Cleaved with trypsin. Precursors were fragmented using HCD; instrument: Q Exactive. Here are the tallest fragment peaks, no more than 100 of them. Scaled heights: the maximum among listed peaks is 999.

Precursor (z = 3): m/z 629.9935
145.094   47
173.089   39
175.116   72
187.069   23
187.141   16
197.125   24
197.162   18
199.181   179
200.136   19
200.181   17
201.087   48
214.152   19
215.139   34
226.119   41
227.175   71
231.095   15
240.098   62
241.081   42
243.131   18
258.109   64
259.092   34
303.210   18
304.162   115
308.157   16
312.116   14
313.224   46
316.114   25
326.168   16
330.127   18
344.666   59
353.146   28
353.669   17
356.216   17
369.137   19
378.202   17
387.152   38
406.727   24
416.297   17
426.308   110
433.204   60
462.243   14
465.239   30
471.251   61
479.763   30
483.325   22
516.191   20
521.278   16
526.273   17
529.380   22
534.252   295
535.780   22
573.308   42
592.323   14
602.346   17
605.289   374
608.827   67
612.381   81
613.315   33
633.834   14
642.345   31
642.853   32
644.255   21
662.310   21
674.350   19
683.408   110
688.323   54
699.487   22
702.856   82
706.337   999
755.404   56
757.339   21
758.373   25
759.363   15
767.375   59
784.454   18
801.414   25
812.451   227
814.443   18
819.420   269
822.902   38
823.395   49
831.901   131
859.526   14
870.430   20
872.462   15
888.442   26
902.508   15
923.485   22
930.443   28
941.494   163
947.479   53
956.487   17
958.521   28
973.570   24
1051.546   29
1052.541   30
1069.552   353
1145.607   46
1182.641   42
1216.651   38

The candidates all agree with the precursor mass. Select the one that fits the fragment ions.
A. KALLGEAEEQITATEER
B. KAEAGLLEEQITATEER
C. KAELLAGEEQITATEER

Option: A; peptide: KALLGEAEEQITATEER. Matched b and y fragment ions: 21 for A, 18 for B and 18 for C.

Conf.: 99%
Annotated peaks:
m/z 175.116: y1
m/z 199.181: internal-LL-CO
m/z 200.136: b2
m/z 201.087: internal-EA
m/z 215.139: internal-IT
m/z 227.175: internal-LL
m/z 240.098: internal-EQ-H2O
m/z 241.081: internal-EE-H2O
m/z 258.109: internal-EQ
m/z 259.092: internal-EE
m/z 304.162: y2
m/z 313.224: b3
m/z 330.127: internal-EAE
m/z 344.666: y6-H2O^2
m/z 353.669: y6^2
m/z 387.152: internal-EEQ
m/z 406.727: b8^2
m/z 426.308: b4
m/z 433.204: y3
m/z 462.243: b9-H2O^2
m/z 465.239: y8-H2O^2
m/z 471.251: b9^2
m/z 483.325: b5
m/z 526.273: b10-H2O^2
m/z 534.252: y4
m/z 605.289: y5
m/z 633.834: b12-NH3^2
m/z 642.345: b12^2
m/z 642.853: b12^2 iso1
m/z 683.408: b7
m/z 688.323: y6-H2O
m/z 706.337: y6
m/z 784.454: a8
m/z 801.414: y7-H2O
m/z 812.451: b8
m/z 819.420: y7
m/z 923.485: b9-H2O
m/z 941.494: b9
m/z 947.479: y8
m/z 1051.546: b10-H2O
m/z 1052.541: b10-H2O iso1
m/z 1069.552: b10
m/z 1182.641: b11